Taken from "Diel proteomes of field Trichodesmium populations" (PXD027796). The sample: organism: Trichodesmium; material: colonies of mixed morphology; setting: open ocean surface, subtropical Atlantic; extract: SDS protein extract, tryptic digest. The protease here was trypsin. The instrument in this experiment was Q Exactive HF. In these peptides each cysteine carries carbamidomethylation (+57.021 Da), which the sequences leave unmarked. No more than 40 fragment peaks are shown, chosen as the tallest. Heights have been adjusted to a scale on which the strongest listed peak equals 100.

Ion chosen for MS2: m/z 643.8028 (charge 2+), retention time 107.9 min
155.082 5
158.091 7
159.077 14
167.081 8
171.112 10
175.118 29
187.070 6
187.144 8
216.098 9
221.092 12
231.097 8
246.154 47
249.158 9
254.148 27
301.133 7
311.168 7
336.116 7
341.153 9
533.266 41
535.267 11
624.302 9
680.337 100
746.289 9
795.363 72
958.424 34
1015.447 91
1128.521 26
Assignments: 175.118 -> y1 +R; 246.154 -> y2 +A; 533.266 -> y5 +GTE; 680.337 -> y6 +F; 795.363 -> y7 +D; 958.424 -> y8 +Y; 1015.447 -> y9 +G; 1128.521 -> y10 +L; 159.077 -> b2 +GT; 158.091 -> y1-17; 254.148 -> b3-18; 311.168 -> b4-18; 171.112 -> internal LG; 221.092 -> internal GY; 231.097 -> internal TE; 336.116 -> internal GYD
Assignment: GTLGYDFGTEAR
ID confidence: firm
Modified residues: none; Calculated monoisotopic mass: 1285.5939 Da; Precursor error: -2.2 ppm; Explained intensity: 86%; Bond coverage: 8 of 11; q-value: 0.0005; Observed mass: 1285.591 Da